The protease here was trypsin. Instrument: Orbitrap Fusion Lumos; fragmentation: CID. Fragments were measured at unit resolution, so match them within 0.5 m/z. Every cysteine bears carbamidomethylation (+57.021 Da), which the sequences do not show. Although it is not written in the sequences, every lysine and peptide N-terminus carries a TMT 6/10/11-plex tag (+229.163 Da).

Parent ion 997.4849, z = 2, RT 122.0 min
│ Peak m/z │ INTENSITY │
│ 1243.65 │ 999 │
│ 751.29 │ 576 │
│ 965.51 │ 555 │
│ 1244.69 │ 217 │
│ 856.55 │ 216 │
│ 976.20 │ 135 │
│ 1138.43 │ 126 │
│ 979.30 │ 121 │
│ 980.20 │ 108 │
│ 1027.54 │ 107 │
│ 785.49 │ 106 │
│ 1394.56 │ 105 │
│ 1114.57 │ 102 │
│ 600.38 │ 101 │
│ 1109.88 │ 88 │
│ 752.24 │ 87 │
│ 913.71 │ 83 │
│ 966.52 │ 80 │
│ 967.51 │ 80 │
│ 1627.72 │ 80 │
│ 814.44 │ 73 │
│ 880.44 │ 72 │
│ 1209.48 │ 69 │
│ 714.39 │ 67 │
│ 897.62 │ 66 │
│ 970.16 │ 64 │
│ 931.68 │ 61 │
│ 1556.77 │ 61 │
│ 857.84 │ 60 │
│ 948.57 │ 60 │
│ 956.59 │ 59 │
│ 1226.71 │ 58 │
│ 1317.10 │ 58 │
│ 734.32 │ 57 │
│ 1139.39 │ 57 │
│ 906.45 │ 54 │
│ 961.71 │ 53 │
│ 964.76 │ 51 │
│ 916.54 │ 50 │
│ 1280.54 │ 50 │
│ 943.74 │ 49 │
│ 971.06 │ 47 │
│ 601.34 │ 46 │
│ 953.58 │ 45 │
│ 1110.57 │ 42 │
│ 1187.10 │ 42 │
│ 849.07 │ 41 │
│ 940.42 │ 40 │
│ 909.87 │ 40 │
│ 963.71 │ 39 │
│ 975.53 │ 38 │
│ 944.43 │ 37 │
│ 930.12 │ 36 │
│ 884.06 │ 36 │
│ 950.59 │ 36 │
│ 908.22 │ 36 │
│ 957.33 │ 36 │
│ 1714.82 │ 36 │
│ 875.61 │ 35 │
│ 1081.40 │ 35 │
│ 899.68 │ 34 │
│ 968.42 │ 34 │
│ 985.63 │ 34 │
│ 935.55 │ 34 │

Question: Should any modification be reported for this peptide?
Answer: Modifications to report: none.

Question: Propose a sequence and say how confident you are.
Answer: VTAVNAAGNSEPSEASNF
Confidence: 99%
Could also be: none

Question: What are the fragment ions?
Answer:
* 751.29 = y7
* 880.44 = y8
* 1081.40 = y10
* 1138.43 = y11
* 1209.48 = y12
* 1280.54 = y13
* 1394.56 = y14
* 600.38 = b4
* 714.39 = b5
* 785.49 = b6
* 856.55 = b7
* 913.71 = b8
* 1027.54 = b9
* 1114.57 = b10
* 1243.65 = b11
* 1556.77 = b14
* 1627.72 = b15
* 1714.82 = b16
* 734.32 = y7-NH3
* 601.34 = b4 isotope
* 752.24 = y7 isotope
* 1139.39 = y11 isotope
* 1244.69 = b11 isotope

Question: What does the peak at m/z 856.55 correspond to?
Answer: m/z 856.55 represents b7, namely the first 7 residues (VTAVNAA), charge 1+.